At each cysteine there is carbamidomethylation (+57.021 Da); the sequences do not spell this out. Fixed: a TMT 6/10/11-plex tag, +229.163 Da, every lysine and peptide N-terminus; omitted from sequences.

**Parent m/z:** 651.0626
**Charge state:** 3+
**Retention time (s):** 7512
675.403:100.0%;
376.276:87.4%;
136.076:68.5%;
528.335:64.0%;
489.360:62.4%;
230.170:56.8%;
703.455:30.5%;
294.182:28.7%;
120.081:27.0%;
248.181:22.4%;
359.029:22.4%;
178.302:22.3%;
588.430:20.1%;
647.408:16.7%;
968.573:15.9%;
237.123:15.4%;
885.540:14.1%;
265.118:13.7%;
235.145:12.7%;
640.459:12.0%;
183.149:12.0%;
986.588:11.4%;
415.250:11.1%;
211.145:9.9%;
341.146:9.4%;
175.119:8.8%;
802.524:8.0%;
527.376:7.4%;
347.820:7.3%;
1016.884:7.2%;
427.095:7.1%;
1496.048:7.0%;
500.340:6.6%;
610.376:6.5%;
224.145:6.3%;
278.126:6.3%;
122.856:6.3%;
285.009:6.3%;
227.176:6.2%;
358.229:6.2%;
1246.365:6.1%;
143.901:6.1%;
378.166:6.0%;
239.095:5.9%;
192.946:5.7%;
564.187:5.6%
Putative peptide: QGIFPITYVDVLK
Confidence: high
Modified residues: only the fixed ones | Share of listed intensity explained: 73% | Backbone bonds with an ion: 11 of 12 | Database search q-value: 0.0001 | Species: Mus musculus
Marked peaks: 675.403 b(4), 376.276 y(1), 136.076 immonium Y, 528.335 b(3), 489.360 y(2), 230.170 whole tag, 703.455 y(4), 120.081 immonium F, 588.430 y(3), 647.408 a(4), 968.573 b(7)-H2O, 237.123 int TY-CO, 885.540 b(6), 265.118 int TY, 183.149 int PI-CO, 986.588 b(7), 415.250 b(2), 211.145 int PI, 802.524 y(5), 500.340 a(3), 358.229 b(1), 378.166 int YVD

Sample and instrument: The biological material was derived from Mus musculus. Experimental condition: material: spinal cord, Triton X-100 insoluble fraction; extract: 0.5% Triton X-100 insoluble fraction. The proteins were cleaved with trypsin. The mass spectrometer was Orbitrap Fusion Lumos.